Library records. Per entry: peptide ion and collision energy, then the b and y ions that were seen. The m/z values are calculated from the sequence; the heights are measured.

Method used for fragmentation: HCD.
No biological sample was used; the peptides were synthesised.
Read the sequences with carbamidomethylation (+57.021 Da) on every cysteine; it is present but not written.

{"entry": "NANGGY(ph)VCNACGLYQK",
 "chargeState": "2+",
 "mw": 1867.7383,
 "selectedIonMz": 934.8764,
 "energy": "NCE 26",
 "x": [147.113, 186.087, 275.171, 300.130, 357.152, 438.235, 608.340, 657.203, 756.271, 768.371, 785.315, 839.408, 842.336, 877.855, 953.451, 1113.482, 1212.550, 1431.518, 1455.580, 1512.601, 1569.623],
 "ab": [7, 33, 25, 20, 6, 52, 38, 23, 16, 52, 29, 40, 54, 12, 47, 100, 69, 8, 10, 17, 32],
 "ion": ["y1", "b2", "y2", "b3", "b4", "y3", "y5", "b6", "b7", "y6", "y13^2", "y7", "y14^2", "y15^2", "y8", "y9", "y10", "b13", "y11", "y12", "y13"]}

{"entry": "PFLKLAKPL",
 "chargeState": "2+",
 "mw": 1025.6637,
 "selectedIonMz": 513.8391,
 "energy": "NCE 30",
 "x": [132.102, 229.155, 245.128, 335.237, 357.250, 358.213, 391.779, 399.765, 428.287, 448.292, 465.313, 486.307, 541.371, 599.392, 669.466, 670.429, 782.550, 798.524, 929.618],
 "ab": [19, 100, 40, 2, 9, 19, 5, 6, 5, 11, 12, 10, 10, 13, 15, 22, 15, 15, 5],
 "ion": ["y1", "y2", "b2", "y6^2", "y3", "b3", "y7^2", "b7^2", "y4", "b8^2", "y8^2", "b4", "y5", "b5", "y6", "b6", "y7", "b7", "y8"]}

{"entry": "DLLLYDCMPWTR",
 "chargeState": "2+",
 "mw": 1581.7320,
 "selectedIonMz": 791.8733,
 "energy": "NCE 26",
 "x": [175.119, 229.118, 276.167, 342.202, 455.286, 462.246, 559.299, 564.734, 618.350, 621.276, 677.818, 690.339, 850.370, 893.407, 965.397, 1024.448, 1128.460, 1241.544, 1354.628],
 "ab": [4, 55, 4, 88, 21, 3, 42, 4, 4, 7, 7, 11, 24, 3, 59, 3, 100, 43, 5],
 "ion": ["y1", "b2", "y2", "b3", "b4", "y3", "y4", "y8^2", "b5", "y9^2", "y10^2", "y5", "y6", "b7", "y7", "b8", "y8", "y9", "y10"]}

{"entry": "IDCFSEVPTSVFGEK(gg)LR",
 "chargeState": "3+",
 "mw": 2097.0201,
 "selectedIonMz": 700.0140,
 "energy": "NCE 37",
 "x": [175.119, 229.118, 288.203, 358.706, 389.149, 432.240, 530.341, 536.217, 623.249, 624.341, 659.383, 716.405, 752.292, 851.360, 863.473, 962.542, 1049.574, 1150.621, 1247.674, 1346.743, 1562.817],
 "ab": [22, 20, 10, 1, 25, 9, 22, 4, 9, 9, 16, 96, 8, 8, 100, 20, 28, 17, 53, 4, 1],
 "ion": ["y1", "b2", "y2", "y5^2", "b3", "y6^2", "y3", "b4", "b5", "y10^2", "y4", "y5", "b6", "b7", "y6", "y7", "y8", "y9", "y10", "y11", "y13"]}